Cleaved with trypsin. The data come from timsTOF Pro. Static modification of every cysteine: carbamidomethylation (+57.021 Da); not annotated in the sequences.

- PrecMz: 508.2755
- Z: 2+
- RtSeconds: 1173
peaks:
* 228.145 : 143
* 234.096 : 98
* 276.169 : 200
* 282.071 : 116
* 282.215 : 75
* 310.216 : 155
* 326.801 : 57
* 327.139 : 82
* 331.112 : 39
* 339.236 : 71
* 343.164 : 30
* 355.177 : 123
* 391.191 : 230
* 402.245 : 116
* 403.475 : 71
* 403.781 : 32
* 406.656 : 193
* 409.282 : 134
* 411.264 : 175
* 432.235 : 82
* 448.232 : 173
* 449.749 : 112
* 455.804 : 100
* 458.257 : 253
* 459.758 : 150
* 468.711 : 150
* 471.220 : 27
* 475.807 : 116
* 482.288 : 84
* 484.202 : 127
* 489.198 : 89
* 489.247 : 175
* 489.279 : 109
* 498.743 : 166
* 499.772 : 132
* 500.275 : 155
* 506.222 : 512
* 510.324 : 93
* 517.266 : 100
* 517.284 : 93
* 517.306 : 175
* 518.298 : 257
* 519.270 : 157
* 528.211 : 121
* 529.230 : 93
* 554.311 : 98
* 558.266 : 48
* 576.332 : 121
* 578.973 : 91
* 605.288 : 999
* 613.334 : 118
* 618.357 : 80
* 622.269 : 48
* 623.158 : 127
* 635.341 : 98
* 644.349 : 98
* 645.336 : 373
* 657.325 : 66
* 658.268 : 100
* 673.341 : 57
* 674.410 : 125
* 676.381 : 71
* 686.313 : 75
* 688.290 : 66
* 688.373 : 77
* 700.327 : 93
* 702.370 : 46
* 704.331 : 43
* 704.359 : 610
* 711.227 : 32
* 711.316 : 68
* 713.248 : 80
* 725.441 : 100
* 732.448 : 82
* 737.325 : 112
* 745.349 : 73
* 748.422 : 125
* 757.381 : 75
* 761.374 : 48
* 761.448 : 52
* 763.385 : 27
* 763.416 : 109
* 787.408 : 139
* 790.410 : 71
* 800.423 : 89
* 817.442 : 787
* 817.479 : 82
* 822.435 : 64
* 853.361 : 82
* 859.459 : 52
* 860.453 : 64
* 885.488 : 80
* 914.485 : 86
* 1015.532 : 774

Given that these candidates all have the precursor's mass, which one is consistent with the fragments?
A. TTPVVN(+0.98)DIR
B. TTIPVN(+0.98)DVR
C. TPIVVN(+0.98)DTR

C, peptide TPIVVN(+0.98)DTR. Series b and y, matched ions: 1 for A, 1 for B and 9 for C.

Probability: 99%
Fragment annotation:
y5 605.288
y7 817.442
y6 704.359
y4 506.222
y3 391.191
y2 276.169
b4 411.264
int PIVV 409.282
b5 510.324
y4-NH3 489.198
y7-NH3 800.423
y8 914.485